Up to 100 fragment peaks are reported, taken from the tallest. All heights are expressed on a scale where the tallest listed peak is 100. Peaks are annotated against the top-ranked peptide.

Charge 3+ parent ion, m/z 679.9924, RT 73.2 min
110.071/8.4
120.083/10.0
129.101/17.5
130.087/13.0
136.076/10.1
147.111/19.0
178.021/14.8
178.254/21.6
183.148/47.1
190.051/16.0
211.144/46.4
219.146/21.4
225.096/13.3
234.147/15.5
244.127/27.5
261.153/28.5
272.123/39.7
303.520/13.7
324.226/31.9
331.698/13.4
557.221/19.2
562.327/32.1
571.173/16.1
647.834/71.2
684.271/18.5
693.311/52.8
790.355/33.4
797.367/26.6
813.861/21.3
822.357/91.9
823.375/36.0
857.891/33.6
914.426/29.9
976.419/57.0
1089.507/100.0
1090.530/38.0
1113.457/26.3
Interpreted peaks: 147.111: y1 +K, 234.147: y2 +S, 822.357: y15(2+), 857.891: y16(2+) +A, 914.426: y17(2+) +L, 211.144: b2 +PL, 324.226: b3 +L, 129.101: y1-H2O, 130.087: y1-NH3, 790.355: b15-NH3(2+), 183.148: a2, 110.071: imm(H)
Leading candidate: PLLAPM(ox)SQSNTHESSHASK 80%
Neutral mass: 2036.955 Da

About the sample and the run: Conditions of this sample: organism: Saccharomyces cerevisiae. Peptides were produced with trypsin as the protease. Tandem mass spectra were obtained by HCD.